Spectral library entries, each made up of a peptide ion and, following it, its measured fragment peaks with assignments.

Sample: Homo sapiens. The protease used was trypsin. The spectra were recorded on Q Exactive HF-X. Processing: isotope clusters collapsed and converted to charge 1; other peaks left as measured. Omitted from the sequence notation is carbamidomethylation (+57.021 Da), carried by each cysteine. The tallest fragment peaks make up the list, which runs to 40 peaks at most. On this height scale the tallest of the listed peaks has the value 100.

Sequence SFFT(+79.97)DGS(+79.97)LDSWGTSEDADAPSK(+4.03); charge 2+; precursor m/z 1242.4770
207.114  15 [a2]; 235.108  17 [b2]; 238.171  6 [y2]; 335.223  68 [y3]; 346.141  8; 406.260  39 [y4]; 465.215  7 [b4-H3PO4]; 521.287  12 [y5]; 580.244  8 [b5-H3PO4]; 592.325  16 [y6]
637.265  11 [b6-H3PO4]; 678.220  8 [b5]; 690.431  39; 706.284  10; 707.364  15 [y7]; 819.370  18 [y8-NH3]; 836.397  9 [y8]; 916.384  7; 923.424  31 [y9]; 934.396  18
1003.417  6; 1024.469  15 [y10]; 1032.373  13 [b9-H3PO4]; 1063.480  11 [y11-H2O]; 1081.497  100 [y11]; 1135.484  6; 1136.002  8; 1145.527  7; 1184.499  6; 1189.494  13
1267.581  26 [y12]; 1347.559  7; 1354.603  52 [y13]; 1469.646  23 [y14]; 1582.702  9 [y15]; 1651.743  6 [y16-H3PO4]; 1708.774  20 [y17-H3PO4]; 1823.763  6 [y18-H3PO4]; 2053.899  29; 2287.993  27
Confidence: 0.85
Other contenders: S(+79.97)FFTDGS(+79.97)LDSWGTSEDADAPSK(+4.03) (confidence 0.15)